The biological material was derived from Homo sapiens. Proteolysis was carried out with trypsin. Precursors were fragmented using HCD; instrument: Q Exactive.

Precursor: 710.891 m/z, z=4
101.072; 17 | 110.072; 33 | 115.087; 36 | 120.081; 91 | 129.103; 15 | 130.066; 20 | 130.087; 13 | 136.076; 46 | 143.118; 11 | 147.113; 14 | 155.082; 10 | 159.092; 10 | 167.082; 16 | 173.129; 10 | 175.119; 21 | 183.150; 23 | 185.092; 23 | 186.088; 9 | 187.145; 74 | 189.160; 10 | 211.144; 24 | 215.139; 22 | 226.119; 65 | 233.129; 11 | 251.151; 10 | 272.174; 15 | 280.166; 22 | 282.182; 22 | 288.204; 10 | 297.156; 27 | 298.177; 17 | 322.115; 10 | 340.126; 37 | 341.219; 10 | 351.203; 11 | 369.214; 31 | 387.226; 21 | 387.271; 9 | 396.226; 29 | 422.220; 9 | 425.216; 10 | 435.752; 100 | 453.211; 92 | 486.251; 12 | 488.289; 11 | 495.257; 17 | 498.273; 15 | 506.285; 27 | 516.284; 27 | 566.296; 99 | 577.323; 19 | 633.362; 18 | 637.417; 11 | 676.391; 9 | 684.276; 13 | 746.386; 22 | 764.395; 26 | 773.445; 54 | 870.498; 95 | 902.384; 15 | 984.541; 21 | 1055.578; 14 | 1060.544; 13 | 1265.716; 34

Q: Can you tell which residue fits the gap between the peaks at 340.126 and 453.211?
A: Here the gap is 113.085, a match for leucine or isoleucine (L/I) with its residue mass of 113.084.

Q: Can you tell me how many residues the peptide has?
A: The peptide is 27 residues long.

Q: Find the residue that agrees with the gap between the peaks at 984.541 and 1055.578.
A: The observed gap, 71.037, agrees with the residue mass of alanine (A), 71.037.

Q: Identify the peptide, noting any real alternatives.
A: DSHLIPTPQAPSIAFPLANPPVAPHPR (very likely, 90%)

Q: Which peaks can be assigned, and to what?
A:
- 101.072: immonium Q
- 110.072: immonium H
- 120.081: immonium F
- 167.082: internal-PS-H2O
- 175.119: y1
- 183.150: internal-IP-CO
- 185.092: internal-PS
- 186.088: internal-AN
- 211.144: internal-IP
- 226.119: internal-PQ
- 251.151: internal-HL
- 272.174: y2
- 280.166: internal-PSI-H2O
- 282.182: internal-PLA
- 297.156: internal-PQA
- 298.177: internal-PSI
- 322.115: b3-H2O
- 340.126: b3
- 369.214: internal-APSI
- 387.226: y7(2+)
- 396.226: internal-PLAN
- 422.220: b8-H2O(2+)
- 425.216: a4
- 435.752: y8(2+)
- 453.211: b4
- 486.251: b9-H2O(2+)
- 495.257: b9(2+)
- 506.285: y4
- 516.284: internal-PSIAF
- 566.296: b5
- 577.323: y5
- 633.362: y12(2+)
- 676.391: y6
- 746.386: b7-H2O
- 764.395: b7
- 773.445: y7
- 870.498: y8
- 984.541: y9
- 1055.578: y10
- 1060.544: b10
- 1265.716: y12

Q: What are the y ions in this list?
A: y1, y2, y4, y5, y6, y7, y8, y9, y10 and y12.